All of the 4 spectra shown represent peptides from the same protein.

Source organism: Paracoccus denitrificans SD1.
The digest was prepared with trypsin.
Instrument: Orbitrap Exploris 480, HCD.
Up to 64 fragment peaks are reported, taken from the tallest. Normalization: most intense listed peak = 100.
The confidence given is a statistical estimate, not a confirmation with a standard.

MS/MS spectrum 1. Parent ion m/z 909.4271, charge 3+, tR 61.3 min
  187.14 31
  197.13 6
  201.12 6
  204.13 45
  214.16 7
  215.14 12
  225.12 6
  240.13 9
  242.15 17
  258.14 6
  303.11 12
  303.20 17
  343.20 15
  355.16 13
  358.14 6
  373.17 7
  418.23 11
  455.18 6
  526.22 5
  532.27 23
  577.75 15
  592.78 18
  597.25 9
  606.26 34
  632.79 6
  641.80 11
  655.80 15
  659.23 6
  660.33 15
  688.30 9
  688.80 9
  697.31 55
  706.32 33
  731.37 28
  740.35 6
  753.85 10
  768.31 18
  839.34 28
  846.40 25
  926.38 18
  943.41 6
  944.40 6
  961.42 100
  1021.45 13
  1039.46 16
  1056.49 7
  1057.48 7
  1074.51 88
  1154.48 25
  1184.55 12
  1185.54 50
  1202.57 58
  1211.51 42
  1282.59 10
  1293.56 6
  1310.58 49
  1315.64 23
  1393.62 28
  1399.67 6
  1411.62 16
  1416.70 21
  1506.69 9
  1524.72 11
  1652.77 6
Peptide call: NGMQEHAASLDGVTIQIDDAQNDVGK
ID confidence: very high, 99%
Peak identities: 187.14 [int. TI-CO]; 197.13 [int. TI-H2O]; 201.12 [int. SL]; 204.13 [y2]; 214.16 [int. IQ-CO]; 215.14 [int. TI]; 240.13 [int. GVT-H2O]; 242.15 [int. IQ]; 258.14 [int. GVT]; 303.11 [b3]; 303.20 [y3]; 343.20 [int. TIQ]; 358.14 [int. QND]; 373.17 [int. SLDG]; 418.23 [y4]; 455.18 [b9-NH3++]; 532.27 [y5]; 577.75 [b11++]; 592.78 [y11-H2O++]; 597.25 [b12-H2O++]; 606.26 [b12++]; 655.80 [b13++]; 660.33 [y6]; 697.31 [b14-H2O++]; 706.32 [b14++]; 731.37 [y7]; 753.85 [b15-H2O++]; 768.31 [b7]; 839.34 [b8]; 846.40 [y8]; 926.38 [b9]; 943.41 [y9-H2O]; 944.40 [y9-NH3]; 961.42 [y9]; 1021.45 [b10-H2O]; 1039.46 [b10]; 1056.49 [y10-H2O]; 1057.48 [y10-NH3]; 1074.51 [y10]; 1154.48 [b11]; 1184.55 [y11-H2O]; 1185.54 [y11-NH3]; 1202.57 [y11]; 1211.51 [b12]; 1282.59 [a13]; 1293.56 [b13-NH3]; 1310.58 [b13]; 1315.64 [y12]; 1393.62 [b14-H2O]; 1399.67 [y13-NH3]; 1411.62 [b14]; 1416.70 [y13]; 1506.69 [b15-H2O]; 1524.72 [b15]; 1652.77 [b16]

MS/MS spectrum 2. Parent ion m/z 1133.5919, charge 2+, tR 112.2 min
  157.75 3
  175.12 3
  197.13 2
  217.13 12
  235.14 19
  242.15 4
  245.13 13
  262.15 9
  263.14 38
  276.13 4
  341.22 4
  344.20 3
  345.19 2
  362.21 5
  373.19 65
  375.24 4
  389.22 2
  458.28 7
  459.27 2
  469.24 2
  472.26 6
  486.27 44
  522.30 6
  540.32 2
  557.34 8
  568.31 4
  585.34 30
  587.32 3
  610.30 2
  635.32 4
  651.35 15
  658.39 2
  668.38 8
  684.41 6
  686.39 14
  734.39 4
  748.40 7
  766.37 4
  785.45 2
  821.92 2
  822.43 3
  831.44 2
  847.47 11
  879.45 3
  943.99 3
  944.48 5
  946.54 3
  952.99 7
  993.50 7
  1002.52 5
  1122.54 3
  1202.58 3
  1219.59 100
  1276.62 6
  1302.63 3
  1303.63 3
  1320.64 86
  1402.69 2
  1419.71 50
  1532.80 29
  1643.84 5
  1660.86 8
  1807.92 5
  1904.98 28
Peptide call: VYVPFQLVTPENLDEFLSR
ID confidence: very high, 99%
Peak identities: 175.12 [y1]; 197.13 [int. VP]; 235.14 [a2]; 242.15 [int. QL]; 245.13 [b2-H2O]; 262.15 [y2]; 263.14 [b2]; 276.13 [int. FQ]; 341.22 [int. QLV]; 344.20 [b3-H2O]; 362.21 [b3]; 373.19 [int. PFQ]; 375.24 [y3]; 389.22 [int. FQL]; 472.26 [int. VPFQ]; 486.27 [int. PFQL]; 522.30 [y4]; 585.34 [int. PFQLV]; 610.30 [y10++]; 651.35 [y5]; 686.39 [int. PFQLVT]; 734.39 [b6]; 766.37 [y6]; 821.92 [y14-H2O++]; 822.43 [y14-H2O++ iso1]; 847.47 [b7]; 879.45 [y7]; 943.99 [y16-H2O++]; 944.48 [y16-NH3++]; 946.54 [b8]; 952.99 [y16++]; 993.50 [y8]; 1002.52 [y17++]; 1122.54 [y9]; 1202.58 [y10-NH3]; 1219.59 [y10]; 1302.63 [y11-H2O]; 1303.63 [y11-H2O iso1]; 1320.64 [y11]; 1402.69 [y12-NH3]; 1419.71 [y12]; 1532.80 [y13]; 1643.84 [y14-NH3]; 1660.86 [y14]; 1807.92 [y15]; 1904.98 [y16]

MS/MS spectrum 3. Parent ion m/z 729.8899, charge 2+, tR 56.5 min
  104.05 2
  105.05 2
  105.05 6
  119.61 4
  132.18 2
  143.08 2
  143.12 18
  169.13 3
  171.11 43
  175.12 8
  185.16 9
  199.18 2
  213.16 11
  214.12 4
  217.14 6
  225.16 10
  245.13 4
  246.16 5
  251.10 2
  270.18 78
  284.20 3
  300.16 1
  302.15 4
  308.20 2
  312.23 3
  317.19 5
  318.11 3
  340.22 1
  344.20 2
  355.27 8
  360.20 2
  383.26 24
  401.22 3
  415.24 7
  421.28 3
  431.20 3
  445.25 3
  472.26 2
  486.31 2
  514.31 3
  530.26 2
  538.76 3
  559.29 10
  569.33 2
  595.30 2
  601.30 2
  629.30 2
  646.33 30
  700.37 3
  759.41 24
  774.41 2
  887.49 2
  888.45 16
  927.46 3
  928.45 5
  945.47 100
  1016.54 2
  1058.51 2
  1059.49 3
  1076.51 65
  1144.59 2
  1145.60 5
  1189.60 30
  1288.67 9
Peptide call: AVVLMGELSNQAAR
ID confidence: very high, 99%
Peak identities: 104.05 [imm(M)]; 143.08 [int. AA]; 143.12 [a2]; 171.11 [b2]; 175.12 [y1]; 185.16 [int. VL-CO]; 213.16 [int. VL]; 217.14 [int. LM-CO]; 245.13 [int. LM]; 246.16 [y2]; 270.18 [b3]; 300.16 [int. GEL]; 302.15 [int. LMG]; 312.23 [int. VVL]; 317.19 [y3]; 318.11 [int. MGE]; 344.20 [int. VLM]; 355.27 [a4]; 383.26 [b4]; 401.22 [int. VLMG]; 431.20 [int. LMGE]; 445.25 [y4]; 486.31 [a5]; 514.31 [b5]; 538.76 [y10++]; 559.29 [y5]; 595.30 [y11++]; 629.30 [y6-NH3]; 646.33 [y6]; 700.37 [b7]; 759.41 [y7]; 888.45 [y8]; 927.46 [y9-H2O]; 928.45 [y9-NH3]; 945.47 [y9]; 1058.51 [y10-H2O]; 1059.49 [y10-NH3]; 1076.51 [y10]; 1189.60 [y11]; 1288.67 [y12]

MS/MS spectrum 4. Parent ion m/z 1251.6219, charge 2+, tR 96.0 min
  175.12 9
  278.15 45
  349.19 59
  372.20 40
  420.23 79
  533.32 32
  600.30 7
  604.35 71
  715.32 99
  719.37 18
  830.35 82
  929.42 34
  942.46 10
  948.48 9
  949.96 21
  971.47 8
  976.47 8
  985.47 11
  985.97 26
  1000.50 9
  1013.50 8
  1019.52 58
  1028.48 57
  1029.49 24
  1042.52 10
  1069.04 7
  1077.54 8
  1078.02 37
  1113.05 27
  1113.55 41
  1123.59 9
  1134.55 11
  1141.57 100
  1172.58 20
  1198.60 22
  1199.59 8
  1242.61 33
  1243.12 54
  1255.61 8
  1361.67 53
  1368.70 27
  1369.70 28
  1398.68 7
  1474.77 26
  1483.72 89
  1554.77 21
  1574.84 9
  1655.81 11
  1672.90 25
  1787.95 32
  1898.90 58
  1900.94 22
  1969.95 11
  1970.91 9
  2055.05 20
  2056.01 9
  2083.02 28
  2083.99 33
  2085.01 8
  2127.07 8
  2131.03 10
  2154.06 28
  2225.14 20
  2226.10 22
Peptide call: SAGRPMDDVVIGGIDATQDALAAMK
ID confidence: very high, 99%
Peak identities: 278.15 [y2]; 349.19 [y3]; 372.20 [b4]; 420.23 [y4]; 533.32 [y5]; 600.30 [b6]; 604.35 [y6]; 715.32 [b7]; 719.37 [y7]; 830.35 [b8]; 929.42 [b9]; 948.48 [y9]; 949.96 [b19++]; 976.47 [b20-H2O++]; 985.47 [b20++]; 985.97 [b20++ iso1]; 1019.52 [y10]; 1028.48 [b10]; 1077.54 [b22++]; 1113.05 [b23++]; 1113.55 [b23++ iso1]; 1134.55 [y11]; 1141.57 [b11]; 1172.58 [y23++]; 1198.60 [b12]; 1199.59 [y24-NH3++]; 1242.61 [p-H2O++]; 1243.12 [p-NH3++]; 1255.61 [b13]; 1361.67 [y14]; 1368.70 [b14]; 1369.70 [b14 iso1]; 1474.77 [y15]; 1483.72 [b15]; 1554.77 [b16]; 1655.81 [b17]; 1672.90 [y17]; 1787.95 [y18]; 1898.90 [b19]; 1969.95 [b20]; 2083.02 [b21]; 2131.03 [y21]; 2154.06 [b22]

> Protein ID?
Monosaccharide ABC transporter substrate-binding protein, CUT2 family (Pden_1684, A1B2N7).

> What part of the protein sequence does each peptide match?
NGMQEHAASLDGVTIQIDDAQNDVGK (40-65), AVVLMGELSNQAAR (154-167), SAGRPMDDVVIGGIDATQDALAAMK (234-258), VYVPFQLVTPENLDEFLSR (294-312).

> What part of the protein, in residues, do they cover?
Covered: 84 of 313 residues = 27%.